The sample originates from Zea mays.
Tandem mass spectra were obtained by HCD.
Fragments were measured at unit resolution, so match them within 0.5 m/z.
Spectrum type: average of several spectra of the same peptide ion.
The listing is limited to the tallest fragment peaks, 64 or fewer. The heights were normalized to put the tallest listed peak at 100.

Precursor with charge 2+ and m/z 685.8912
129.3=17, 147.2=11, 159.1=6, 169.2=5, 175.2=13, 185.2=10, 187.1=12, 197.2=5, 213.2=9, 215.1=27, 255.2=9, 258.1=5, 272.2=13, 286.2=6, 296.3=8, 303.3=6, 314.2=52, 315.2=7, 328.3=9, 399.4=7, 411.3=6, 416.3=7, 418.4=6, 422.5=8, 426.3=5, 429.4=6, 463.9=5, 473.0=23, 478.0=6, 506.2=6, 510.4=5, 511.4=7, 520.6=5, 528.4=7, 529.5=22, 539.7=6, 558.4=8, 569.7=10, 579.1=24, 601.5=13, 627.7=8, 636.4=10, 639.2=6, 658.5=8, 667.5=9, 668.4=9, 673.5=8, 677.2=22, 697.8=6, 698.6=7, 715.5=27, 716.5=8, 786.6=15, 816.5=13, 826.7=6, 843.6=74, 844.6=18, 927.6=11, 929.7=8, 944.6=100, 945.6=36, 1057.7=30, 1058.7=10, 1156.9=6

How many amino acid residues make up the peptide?
Its length is 13 residues.

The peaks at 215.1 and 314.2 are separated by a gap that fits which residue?
Subtraction gives 99.1, which matches the residue mass of valine (V) (99.1).

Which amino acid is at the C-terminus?
Lysine, symbol K.

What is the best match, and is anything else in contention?
#1 VDVLTGANGQIRK - 99%

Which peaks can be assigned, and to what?
* 147.2 = y1+
* 187.1 = a2+
* 197.2 = b2-H2O+
* 215.1 = b2+
* 296.3 = b3-H2O+
* 303.3 = y2+
* 314.2 = b3+
* 416.3 = y3+
* 422.5 = y8++
* 473.0 = y9++
* 510.4 = b5-H2O+
* 511.4 = b5-NH3+
* 528.4 = b5+
* 529.5 = y10++
* 579.1 = y11++
* 601.5 = y5+
* 636.4 = y12++
* 677.2 = precursor-H2O++
* 715.5 = y6+
* 716.5 = y6+ isotope
* 786.6 = y7+
* 843.6 = y8+
* 844.6 = y8+ isotope
* 927.6 = y9-NH3+ or a10+
* 944.6 = y9+
* 945.6 = y9+ isotope
* 1057.7 = y10+
* 1058.7 = y10+ isotope
* 1156.9 = y11+

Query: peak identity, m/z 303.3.
The peak at m/z 303.3 comes from y2+, that is, the last 2 residues (RK), charge 1+.

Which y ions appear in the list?
y1, y2, y3, y5, y6, y7, y8, y9, y10, y11 and y12.